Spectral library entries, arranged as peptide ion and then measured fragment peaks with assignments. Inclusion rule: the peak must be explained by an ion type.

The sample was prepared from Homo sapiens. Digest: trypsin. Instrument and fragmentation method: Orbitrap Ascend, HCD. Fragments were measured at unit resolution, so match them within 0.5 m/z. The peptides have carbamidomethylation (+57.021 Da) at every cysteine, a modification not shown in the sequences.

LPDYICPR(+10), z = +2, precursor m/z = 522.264
136.1 149 <imm Y>
183.1 429 <a2+>
185.1 214 <y1+>
211.1 271 <b2+>
282.1 140 <y2+>
424.2 85 <y3-H2O+>
442.3 168 <y3+>
465.7 338 <y7++>
513.4 209 <precursor-H2O++>
555.3 265 <y4+>
718.4 286 <y5+>
833.5 999 <y6+>
930.6 187 <y7+>
Confidence in the match: 99%

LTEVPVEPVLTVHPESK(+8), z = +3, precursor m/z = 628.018
187.1 122 <a2+>
197.1 679 <b2-H2O+>
215.1 164 <b2+>
242.1 173 <y2+>
326.1 954 <b3-H2O+>
344.1 180 <b3+>
425.2 113 <b4-H2O+>
468.3 315 <y4+>
509.3 160 <y9++>
522.3 126 <b5-H2O+>
557.7 242 <y10++>
605.3 163 <y5+>
613.4 236 <y11-H2O++>
672.2 175 <y12++>
704.3 121 <y6+>
720.5 406 <y13++>
805.5 352 <y7+>
900.6 241 <y8-H2O+>
918.7 316 <y8+>
1017.5 78 <y9+>
1114.7 999 <y10+>
1115.5 82 <y10+ isotope>
1225.7 90 <y11-H2O+>
1243.7 183 <y11+>
Confidence in the match: 99%

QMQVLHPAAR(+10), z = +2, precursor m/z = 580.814
167.1 150 <y1-H2O+>
185.1 133 <y1+>
232.0 119 <a2+>
242.1 185 <b2-H2O+>
260.1 120 <b2+>
370.1 102 <b3-H2O+>
371.1 463 <b3-NH3+>
388.1 231 <b3+>
406.3 93 <y4-H2O+>
424.2 882 <y4+>
425.1 139 <y4+ isotope>
470.2 213 <b4-NH3+>
561.4 696 <y5+>
571.9 999 <precursor-H2O++>
674.5 774 <y6+>
719.4 82 <b6-H2O+>
773.6 434 <y7+>
901.6 586 <y8+>
Confidence in the match: 99%

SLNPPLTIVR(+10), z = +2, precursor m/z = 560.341
173.1 364 <a2+>
183.1 85 <b2-H2O+>
185.1 420 <y1+>
201.0 173 <b2+>
284.2 70 <y2+>
354.6 113 <y6++>
403.2 780 <y7++>
498.3 157 <y4+>
551.5 73 <precursor-H2O++>
611.4 162 <y5+>
708.6 621 <y6+>
805.6 999 <y7+>
806.6 85 <y7+ isotope>
907.6 219 <a9+>
919.7 293 <y8+>
Confidence in the match: 99%

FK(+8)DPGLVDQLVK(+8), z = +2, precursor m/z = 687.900
137.1 560 <y1-H2O+>
155.1 122 <y1+>
284.2 217 <b2+>
367.2 88 <y3+>
381.2 39 <b3-H2O+>
399.2 316 <b3+>
400.2 46 <b3+ isotope>
488.8 114 <y9++>
495.4 155 <y4+>
546.3 48 <y10++>
610.4 140 <y5+>
614.4 107 <y11++>
679.1 81 <precursor-H2O++>
709.5 130 <y6+>
765.4 37 <b7+>
822.6 123 <y7+>
879.6 154 <y8+>
880.5 50 <b8+>
976.8 999 <y9+>
1091.7 335 <y10+>
Confidence in the match: 98%